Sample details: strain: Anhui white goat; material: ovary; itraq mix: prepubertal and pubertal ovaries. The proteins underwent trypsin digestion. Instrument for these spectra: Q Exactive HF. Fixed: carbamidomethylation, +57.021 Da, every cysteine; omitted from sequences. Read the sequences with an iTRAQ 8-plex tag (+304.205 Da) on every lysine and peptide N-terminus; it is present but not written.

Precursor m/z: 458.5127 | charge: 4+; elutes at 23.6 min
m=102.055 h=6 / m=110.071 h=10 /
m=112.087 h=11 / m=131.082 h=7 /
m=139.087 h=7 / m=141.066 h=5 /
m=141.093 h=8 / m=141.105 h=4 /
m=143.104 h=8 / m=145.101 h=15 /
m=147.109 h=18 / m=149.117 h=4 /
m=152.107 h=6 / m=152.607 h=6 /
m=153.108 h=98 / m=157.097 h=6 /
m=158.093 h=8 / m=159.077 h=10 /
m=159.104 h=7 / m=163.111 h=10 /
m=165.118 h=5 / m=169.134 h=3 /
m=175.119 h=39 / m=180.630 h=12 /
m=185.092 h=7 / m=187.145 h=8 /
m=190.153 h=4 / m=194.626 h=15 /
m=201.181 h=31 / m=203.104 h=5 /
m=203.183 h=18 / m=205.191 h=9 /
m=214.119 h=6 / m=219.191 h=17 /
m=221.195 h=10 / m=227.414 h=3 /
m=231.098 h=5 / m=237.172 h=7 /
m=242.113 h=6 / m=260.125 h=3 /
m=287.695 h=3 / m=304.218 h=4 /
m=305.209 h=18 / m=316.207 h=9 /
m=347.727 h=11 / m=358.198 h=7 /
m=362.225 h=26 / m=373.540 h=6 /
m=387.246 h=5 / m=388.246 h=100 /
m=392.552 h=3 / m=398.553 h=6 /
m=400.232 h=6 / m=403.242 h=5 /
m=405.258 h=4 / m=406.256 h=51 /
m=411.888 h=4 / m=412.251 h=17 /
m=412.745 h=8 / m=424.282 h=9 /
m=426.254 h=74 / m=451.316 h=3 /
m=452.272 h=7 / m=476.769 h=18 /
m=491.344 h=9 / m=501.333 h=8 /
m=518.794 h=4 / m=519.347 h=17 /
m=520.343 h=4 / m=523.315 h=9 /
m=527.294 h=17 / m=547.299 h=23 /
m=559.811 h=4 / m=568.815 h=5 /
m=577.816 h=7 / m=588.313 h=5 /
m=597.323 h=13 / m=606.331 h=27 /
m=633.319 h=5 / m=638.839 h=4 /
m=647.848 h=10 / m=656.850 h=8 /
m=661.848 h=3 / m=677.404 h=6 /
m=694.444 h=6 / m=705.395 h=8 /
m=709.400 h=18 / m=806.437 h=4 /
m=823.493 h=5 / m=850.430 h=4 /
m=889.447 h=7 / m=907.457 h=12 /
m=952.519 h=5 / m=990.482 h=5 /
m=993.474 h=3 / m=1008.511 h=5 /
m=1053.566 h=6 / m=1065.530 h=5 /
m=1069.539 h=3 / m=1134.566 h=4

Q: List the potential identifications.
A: TLTGTTEESKR
Probability: 0.99

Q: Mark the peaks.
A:
ion	m/z
y1+	175.119
y2++	304.218
y3+	694.444
y3++	347.727
y4+	823.493
y4++	412.251
y5+	952.519
y5++	476.769
y6+	1053.566
y6++	527.294
y7++	577.816
y8++	606.331
y9++	656.850
b1+	406.256
b2+	519.347
b4+	677.404
y1-NH3+	158.093
y4-H2O++	403.242
y7-H2O++	568.815
y8-H2O++	597.323
y9-H2O++	647.848
b2-H2O+	501.333
a2+	491.344
int TGT-H2O	242.113
int TGT	260.125
E immonium	102.055
R-NH3 immonium	112.087
intact tag	305.209

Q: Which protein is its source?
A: Collagen type VI alpha 3 chain (A0A8C2RX36), residues 212 to 222 (not unique: other genes encoding it, 1).

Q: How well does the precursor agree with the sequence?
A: Error in ppm: -5.0 (calculated m/z 458.5150).